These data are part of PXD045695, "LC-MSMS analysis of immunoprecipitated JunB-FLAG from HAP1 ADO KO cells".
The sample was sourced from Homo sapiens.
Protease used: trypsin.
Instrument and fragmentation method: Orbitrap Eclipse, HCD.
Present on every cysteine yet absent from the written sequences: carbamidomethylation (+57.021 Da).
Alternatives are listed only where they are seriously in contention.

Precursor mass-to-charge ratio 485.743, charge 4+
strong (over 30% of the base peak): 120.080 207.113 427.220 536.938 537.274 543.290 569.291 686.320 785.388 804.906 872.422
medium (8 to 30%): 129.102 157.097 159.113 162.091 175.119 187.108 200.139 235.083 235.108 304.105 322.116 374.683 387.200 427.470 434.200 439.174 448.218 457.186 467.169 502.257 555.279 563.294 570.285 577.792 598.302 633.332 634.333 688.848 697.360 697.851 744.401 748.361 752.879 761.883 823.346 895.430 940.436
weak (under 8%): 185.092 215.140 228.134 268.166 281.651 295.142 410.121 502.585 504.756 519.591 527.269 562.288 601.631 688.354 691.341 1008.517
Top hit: FSPSQQEKLFGEKGSDR [99%]
Calculated monoisotopic mass: 1938.9436 Da
Share of listed intensity explained: 55%
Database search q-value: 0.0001
Protein match: GTPase-activating protein and VPS9 domain-containing protein 1 (GAPVD1, Q14C86)
Position in protein: 226-242
Species: Homo sapiens
Observed mass: 1938.943 Da
Annotation:
immonium F: 120.080
int(SP-CO): 157.097
y1: 175.119
int(SP): 185.092
a2: 207.113
b2: 235.108
y5++: 281.651
y7++: 374.683
y15++++: 427.220
y15++++ isotope: 427.470
y4: 434.200
y8++: 448.218
y9++: 504.756
y14+++: 536.938
y14+++ isotope: 537.274
y15+++: 569.291
y16+++: 598.302
y11++: 633.332
y12-H2O++: 688.354
y12-NH3++: 688.848
y6: 691.341
y12++: 697.360
y7: 748.361
y13-NH3++: 752.879
y14++: 804.906
y8: 895.430
y9: 1008.517